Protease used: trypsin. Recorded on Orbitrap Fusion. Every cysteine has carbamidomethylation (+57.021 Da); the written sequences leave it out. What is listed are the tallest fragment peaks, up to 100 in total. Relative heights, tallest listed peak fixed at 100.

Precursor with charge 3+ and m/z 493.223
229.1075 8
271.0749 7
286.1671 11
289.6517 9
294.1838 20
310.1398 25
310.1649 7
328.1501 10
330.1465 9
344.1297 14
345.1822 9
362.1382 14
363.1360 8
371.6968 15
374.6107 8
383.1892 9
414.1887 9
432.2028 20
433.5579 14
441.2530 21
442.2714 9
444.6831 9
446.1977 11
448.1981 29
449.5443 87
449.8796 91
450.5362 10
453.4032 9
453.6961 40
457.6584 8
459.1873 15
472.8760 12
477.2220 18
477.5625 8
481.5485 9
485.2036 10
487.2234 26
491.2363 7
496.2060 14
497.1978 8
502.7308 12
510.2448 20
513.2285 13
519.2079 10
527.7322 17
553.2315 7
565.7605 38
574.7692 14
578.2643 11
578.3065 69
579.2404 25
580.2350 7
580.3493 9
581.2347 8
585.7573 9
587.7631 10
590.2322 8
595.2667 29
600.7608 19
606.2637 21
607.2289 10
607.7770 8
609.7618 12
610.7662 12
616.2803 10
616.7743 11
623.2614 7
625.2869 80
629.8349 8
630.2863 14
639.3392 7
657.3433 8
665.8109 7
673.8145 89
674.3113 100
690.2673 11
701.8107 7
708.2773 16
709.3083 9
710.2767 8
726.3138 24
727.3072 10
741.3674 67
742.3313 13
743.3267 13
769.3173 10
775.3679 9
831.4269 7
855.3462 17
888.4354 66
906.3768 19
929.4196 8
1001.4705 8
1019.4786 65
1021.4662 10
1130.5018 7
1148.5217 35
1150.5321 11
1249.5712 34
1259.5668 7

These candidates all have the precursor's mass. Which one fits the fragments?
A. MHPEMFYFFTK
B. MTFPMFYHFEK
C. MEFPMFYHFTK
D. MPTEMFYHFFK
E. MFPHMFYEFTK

MPTEMFYHFFK (D). A count of matched b and y ions gives 1 for A, 3 for B, 1 for C, 16 for D and 2 for E.

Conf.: confident, 99%
Marked peaks: 294.1838 [y2]; 441.2530 [y3]; 578.3065 [y4]; 741.3674 [y5]; 888.4354 [y6]; 1019.4786 [y7]; 510.2448 [y7++]; 1148.5217 [y8]; 574.7692 [y8++]; 1249.5712 [y9]; 625.2869 [y9++]; 673.8145 [y10++]; 449.5443 [y10+++]; 330.1465 [b3]; 459.1873 [b4]; 590.2322 [b5]; 519.2079 [b8++]; 1130.5018 [y8-H2O]; 565.7605 [y8-H2O++]; 616.2803 [y9-H2O++]; 616.7743 [y9-NH3++]; 487.2234 [parent-H2O+++]; 310.1398 [int(PTE-H2O)]; 328.1501 [int(PTE)]; 344.1297 [int(TEM-H2O)]; 362.1382 [int(TEM)]; 432.2028 [int(HFF)]; 448.1981 [int(FYH)]; 579.2404 [int(MFYH)]; 595.2667 [int(FYHF)]; 769.3173 [int(PTEMFY)]; 449.8796 [y10+++ isotope]; 674.3113 [y10++ isotope]